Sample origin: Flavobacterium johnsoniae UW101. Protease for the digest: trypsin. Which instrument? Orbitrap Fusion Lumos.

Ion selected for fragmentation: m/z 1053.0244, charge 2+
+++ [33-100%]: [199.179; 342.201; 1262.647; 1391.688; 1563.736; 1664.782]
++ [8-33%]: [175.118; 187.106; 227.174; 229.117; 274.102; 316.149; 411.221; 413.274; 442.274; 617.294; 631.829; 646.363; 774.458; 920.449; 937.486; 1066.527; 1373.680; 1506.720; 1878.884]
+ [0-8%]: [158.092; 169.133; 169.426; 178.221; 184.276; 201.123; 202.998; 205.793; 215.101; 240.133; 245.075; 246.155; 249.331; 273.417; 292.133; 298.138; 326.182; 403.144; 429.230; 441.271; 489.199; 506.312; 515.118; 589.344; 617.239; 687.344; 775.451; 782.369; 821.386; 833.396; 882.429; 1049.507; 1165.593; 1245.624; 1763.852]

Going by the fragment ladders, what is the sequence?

The neutral mass calculated from the precursor m/z 1053.0244 and charge 2+ is 2104.034 Da.

y-ion series, C-terminus onward, starting at 19.018 (water plus a proton):
y1 175.118: +156.100 = R
y2 246.155: +71.037 = A
y4 442.274: +196.119 = possibly P + V (order not shown)
y5 589.344: +147.070 = F
y6 646.363: +57.019 = G
y7 774.458: +128.095 = K
y8 937.486: +163.028 = M(+31.99)
y9 1066.527: +129.041 = E
y10 1165.593: +99.066 = V
y11 1262.647: +97.054 = P
y12 1391.688: +129.041 = E
y13 1506.720: +115.032 = D
y14 1563.736: +57.016 = G
y15 1664.782: +101.046 = T
y16 1763.852: +99.070 = V
y17 1878.884: +115.032 = D
Last y -> MH+ (whole peptide): 226.16 = a gap consistent with L/I + L/I

Series: b; read from: N-terminus; start: a proton (1.007):
b2 227.174: +226.167 = a gap consistent with L/I + L/I
b3 342.201: +115.027 = D
b4 441.271: +99.070 = V

From these steps alone: [226.167 Da]DVTGDEPVEM(+31.99)KGF[196.119 Da]AR.

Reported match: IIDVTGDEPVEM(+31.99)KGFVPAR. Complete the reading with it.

226.167 = II (calculated 226.168)
196.119 = VP (calculated 196.121)
Its calculated mass is 2104.051 Da, and the precursor gives 2104.034.

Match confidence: probable, 90%
Interpreted peaks:
mz,ion
158.092,y1-NH3
175.118,y1
187.106,int DV-CO
199.179,a2
201.123,int VT
215.101,int DV
227.174,b2
229.117,int ID
245.075,int DE
246.155,y2
274.102,int TGD
292.133,int M(+31.99)K
298.138,int DVT-H2O
316.149,int DVT
326.182,y3-NH3
342.201,b3
403.144,int TGDE
413.274,a4
429.230,int IDVT
441.271,b4
442.274,y4
489.199,int PVEM(+31.99)
589.344,y5
617.294,int PVEM(+31.99)K
631.829,y11^2+
646.363,y6
687.344,y12-H2O^2+
774.458,y7
782.369,y14^2+
882.429,y16^2+
937.486,y8
1049.507,y9-NH3
1066.527,y9
1165.593,y10
1245.624,y11-NH3
1262.647,y11
1373.680,y12-H2O
1391.688,y12
1506.720,y13
1563.736,y14
1664.782,y15
1763.852,y16
1878.884,y17